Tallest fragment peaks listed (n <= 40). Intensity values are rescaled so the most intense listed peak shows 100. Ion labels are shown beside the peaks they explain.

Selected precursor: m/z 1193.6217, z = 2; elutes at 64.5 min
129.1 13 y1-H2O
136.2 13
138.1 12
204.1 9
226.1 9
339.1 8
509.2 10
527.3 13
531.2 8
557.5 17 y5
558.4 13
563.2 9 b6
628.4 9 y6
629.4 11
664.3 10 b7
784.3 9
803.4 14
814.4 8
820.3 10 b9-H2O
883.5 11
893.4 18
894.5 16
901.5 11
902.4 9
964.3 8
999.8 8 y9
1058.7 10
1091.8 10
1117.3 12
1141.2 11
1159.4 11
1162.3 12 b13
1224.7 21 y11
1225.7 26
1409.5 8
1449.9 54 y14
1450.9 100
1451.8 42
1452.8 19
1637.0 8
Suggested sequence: TSSSSLTSSVPGAPQLEEAPLTVK
Est. probability: 0.90
Alternative assignments: -
PTMs: none
Elemental formula: C102H172N26O39
Theoretical neutral mass: 2385.2275 Da
Matched intensity: 26%
Backbone bonds with an ion: 7 of 23
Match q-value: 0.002
Protein match: Segment polarity protein dishevelled homolog DVL-1 (Dvl1, P51141)
Protein positions: 389-412
Protein's organism: Mus musculus
Precursor neutral mass: 2385.229 Da
Order not fixed by the main ion series: T1-L6, S8-V10, P11-A13, P14-Q15, L16-E18, P20-K24

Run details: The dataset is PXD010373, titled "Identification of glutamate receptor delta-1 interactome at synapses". Taxonomy: Mus musculus. Sample conditions: strain: Swiss; material: brain synaptic membrane fraction; time: postnatal day 15; extract: immunoprecipitation, on-bead tryptic digest. enzyme=trypsin. The measurements used Orbitrap Fusion Lumos as the mass spectrometer and HCD for fragmentation. Fragments were measured at unit resolution, so match them within 0.5 m/z.